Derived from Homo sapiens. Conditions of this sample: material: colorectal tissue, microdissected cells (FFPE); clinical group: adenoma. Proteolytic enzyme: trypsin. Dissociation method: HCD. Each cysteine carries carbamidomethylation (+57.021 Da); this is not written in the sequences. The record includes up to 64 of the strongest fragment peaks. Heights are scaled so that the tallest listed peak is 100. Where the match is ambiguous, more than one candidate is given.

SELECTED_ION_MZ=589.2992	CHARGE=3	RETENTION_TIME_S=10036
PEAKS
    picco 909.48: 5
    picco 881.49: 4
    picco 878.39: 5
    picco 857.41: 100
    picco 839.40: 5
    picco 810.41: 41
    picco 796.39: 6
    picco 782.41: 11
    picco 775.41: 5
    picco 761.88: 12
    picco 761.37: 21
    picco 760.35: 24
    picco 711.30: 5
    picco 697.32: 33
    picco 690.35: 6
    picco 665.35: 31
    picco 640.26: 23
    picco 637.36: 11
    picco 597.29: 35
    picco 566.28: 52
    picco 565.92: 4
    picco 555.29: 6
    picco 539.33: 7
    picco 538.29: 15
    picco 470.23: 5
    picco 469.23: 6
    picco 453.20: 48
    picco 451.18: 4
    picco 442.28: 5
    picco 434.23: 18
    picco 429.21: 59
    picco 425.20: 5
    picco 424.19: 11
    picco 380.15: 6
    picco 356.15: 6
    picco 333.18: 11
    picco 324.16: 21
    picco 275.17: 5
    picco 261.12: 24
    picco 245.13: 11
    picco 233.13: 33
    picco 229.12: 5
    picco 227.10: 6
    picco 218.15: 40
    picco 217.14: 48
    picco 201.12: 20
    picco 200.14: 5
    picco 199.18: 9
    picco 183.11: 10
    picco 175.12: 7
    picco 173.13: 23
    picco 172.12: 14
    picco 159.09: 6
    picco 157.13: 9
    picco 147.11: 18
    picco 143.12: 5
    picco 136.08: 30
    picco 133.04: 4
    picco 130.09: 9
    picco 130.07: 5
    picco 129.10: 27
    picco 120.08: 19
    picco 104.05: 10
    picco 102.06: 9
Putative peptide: MLPPEELVPYYTDAK
Confidence: 0.99
PTMs: none
Explained intensity: 79%
Bonds covered: 10 of 14
Measured neutral mass: 1764.876 Da
Residues whose order the peaks leave open: M1-L2, P3-E6
Identified fragments: 102.06 is immonium E, 104.05 is immonium M, 129.10 is y1-H2O, 130.09 is y1-NH3, 136.08 is immonium Y, 147.11 is y1, 200.14 is y2-H2O, 201.12 is y2-NH3, 217.14 is a2, 218.15 is y2, 227.10 is PE internal, 233.13 is PY-CO internal, 245.13 is b2, 261.12 is PY internal, 324.16 is PPE internal, 333.18 is y3, 356.15 is PEE internal, 380.15 is YTD internal, 424.19 is PYY internal, 429.21 is y7²⁺, 434.23 is y4, 453.20 is PPEE internal, 469.23 is PEEL internal, 470.23 is y8-NH3²⁺, 566.28 is PPEEL internal, 597.29 is y5, 640.26 is PYYTD internal, 665.35 is PPEELV internal, 697.32 is b6, 711.30 is PYYTDA internal, 760.35 is y6, 782.41 is a7, 810.41 is b7, 839.40 is y7-H2O, 857.41 is y7, 881.49 is a8, 909.48 is b8